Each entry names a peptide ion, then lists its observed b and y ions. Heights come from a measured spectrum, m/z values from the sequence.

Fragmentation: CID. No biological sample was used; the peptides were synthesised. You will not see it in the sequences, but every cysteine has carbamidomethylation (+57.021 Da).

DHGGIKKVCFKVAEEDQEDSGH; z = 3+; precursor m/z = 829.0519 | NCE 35
253.093 : 121 b2
272.604 : 2 y5(2+)
300.130 : 134 y3
310.115 : 37 b3
367.136 : 38 b4
394.146 : 3 y7(2+)
415.157 : 68 y4
418.243 : 3 b8(2+)
480.220 : 106 b5
498.258 : 12 b9(2+)
523.189 : 7 y9(2+)
544.200 : 46 y5
571.792 : 35 b10(2+)
608.242 : 40 y11(2+)
608.315 : 40 b6
635.840 : 332 b11(2+)
672.258 : 228 y6
672.289 : 228 y12(2+)
685.374 : 339 b12(2+)
720.893 : 270 b13(2+)
736.410 : 70 b7
745.823 : 80 y13(2+)
785.414 : 507 b14(2+)
787.285 : 262 y7
835.478 : 16 b8
849.935 : 147 b15(2+)
875.373 : 75 y15(2+)
907.449 : 420 b16(2+)
916.328 : 251 y8
939.420 : 163 y16(2+)
971.478 : 85 b17(2+)
995.509 : 30 b9
1003.468 : 199 y17(2+)
1035.999 : 304 b18(2+)
1045.370 : 276 y9
1060.010 : 32 y18(2+)
1088.521 : 151 y19(2+)
1093.513 : 532 b19(2+)
1116.408 : 999 y10
1117.031 : 999 y20(2+)
1137.029 : 133 b20(2+)
1142.578 : 46 b10
1165.540 : 539 b21(2+)
1185.561 : 2 y21(2+)
1215.476 : 344 y11
1270.672 : 12 b11
1343.571 : 31 y12
1369.741 : 8 b12
1440.778 : 4 b13
1490.639 : 16 y13
1569.821 : 4 b14
1650.670 : 6 y14
1698.863 : 3 b15
1749.738 : 3 y15
1813.890 : 1 b16
1877.833 : 3 y16

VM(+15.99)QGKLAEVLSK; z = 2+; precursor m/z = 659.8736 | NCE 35
234.145 : 353 y2
247.111 : 173 b2
337.189 : 18 b6(2+)
347.229 : 264 y3
375.170 : 137 b3
380.234 : 11 y7(2+)
432.191 : 134 b4
437.229 : 55 b8(2+)
444.282 : 74 y8(2+)
446.297 : 599 y4
472.792 : 222 y9(2+)
486.763 : 98 b9(2+)
536.822 : 422 y10(2+)
543.305 : 144 b10(2+)
560.286 : 110 b5
575.340 : 284 y5
586.821 : 179 b11(2+)
610.339 : 999 y11(2+)
646.377 : 423 y6
673.370 : 164 b6
744.407 : 165 b7
759.461 : 661 y7
873.450 : 471 b8
887.556 : 167 y8
944.578 : 581 y9
972.518 : 351 b9
1072.636 : 733 y10
1085.602 : 561 b10
1172.634 : 296 b11
1219.672 : 2 y11

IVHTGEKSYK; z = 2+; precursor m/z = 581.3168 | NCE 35
213.160 : 22 b2
254.648 : 1 b5(2+)
310.176 : 47 y2
319.169 : 5 b6(2+)
350.219 : 141 b3
356.187 : 26 y6(2+)
383.216 : 12 b7(2+)
397.208 : 65 y3
406.711 : 77 y7(2+)
475.241 : 999 y8(2+)
508.264 : 317 b9(2+)
508.288 : 317 b5
524.775 : 334 y9(2+)
525.303 : 212 y4
637.330 : 75 b6
654.346 : 28 y5
711.367 : 220 y6
765.425 : 58 b7
812.415 : 371 y7
852.457 : 21 b8
949.474 : 174 y8
1015.521 : 153 b9
1048.542 : 7 y9